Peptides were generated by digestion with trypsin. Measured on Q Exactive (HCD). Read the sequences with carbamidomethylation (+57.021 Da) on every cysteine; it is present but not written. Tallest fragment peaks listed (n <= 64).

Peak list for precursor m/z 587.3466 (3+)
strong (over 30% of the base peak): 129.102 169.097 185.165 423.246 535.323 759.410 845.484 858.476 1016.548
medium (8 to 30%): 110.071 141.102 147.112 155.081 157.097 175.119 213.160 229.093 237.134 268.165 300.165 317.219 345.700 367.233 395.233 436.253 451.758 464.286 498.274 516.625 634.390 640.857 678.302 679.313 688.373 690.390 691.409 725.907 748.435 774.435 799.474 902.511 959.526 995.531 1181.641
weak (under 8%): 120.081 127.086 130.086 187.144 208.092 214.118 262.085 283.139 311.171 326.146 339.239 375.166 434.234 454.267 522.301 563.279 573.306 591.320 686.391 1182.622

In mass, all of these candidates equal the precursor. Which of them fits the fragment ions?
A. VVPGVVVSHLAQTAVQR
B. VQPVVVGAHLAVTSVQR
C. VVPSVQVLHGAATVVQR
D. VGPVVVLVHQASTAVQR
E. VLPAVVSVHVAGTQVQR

Option E. The counts of b and y ions that match are 1 for A, 1 for B, 1 for C, 2 for D and 13 for E.

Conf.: 0.99
Fragment assignments:
y7: 759.410
a2: 185.165
y8: 858.476
immonium H: 110.071
y13++: 690.390
y9: 995.531
y6: 688.373
int(PAV): 268.165
y9++: 498.274
y15++: 774.435
y14++: 725.907
b2: 213.160
y1: 175.119
y12++: 640.857
y11: 1181.641
y15+++: 516.625
int(PAVV): 367.233
y11++: 591.320
int(PAVVS): 454.267